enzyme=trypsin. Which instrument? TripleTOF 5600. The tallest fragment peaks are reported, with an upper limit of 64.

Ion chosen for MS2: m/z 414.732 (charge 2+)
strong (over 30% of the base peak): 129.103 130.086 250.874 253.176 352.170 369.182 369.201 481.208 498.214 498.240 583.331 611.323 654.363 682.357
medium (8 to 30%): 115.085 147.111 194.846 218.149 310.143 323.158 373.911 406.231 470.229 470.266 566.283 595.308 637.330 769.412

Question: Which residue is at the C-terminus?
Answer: Lysine (K)

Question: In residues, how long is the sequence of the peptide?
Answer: 7 residues.

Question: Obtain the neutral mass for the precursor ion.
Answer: Using (m/z − 1.00728) × 2, the mass is 827.449 Da.

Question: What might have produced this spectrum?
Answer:
1) RPDELAK (99%)

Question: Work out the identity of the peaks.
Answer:
  498.240 b_4
  654.363 y_6-H2O
  611.323 b_5
  369.182 b_3
  682.357 b_6
  130.086 y_1-NH3
  352.170 b_3-NH3
  129.103 y_1-H2O
  481.208 b_4-NH3
  147.111 y_1
  218.149 y_2
  406.231 precursor-NH3^2+

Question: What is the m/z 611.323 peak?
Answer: At m/z 611.323: b_5, corresponding to the first 5 residues (RPDEL), charge 1+.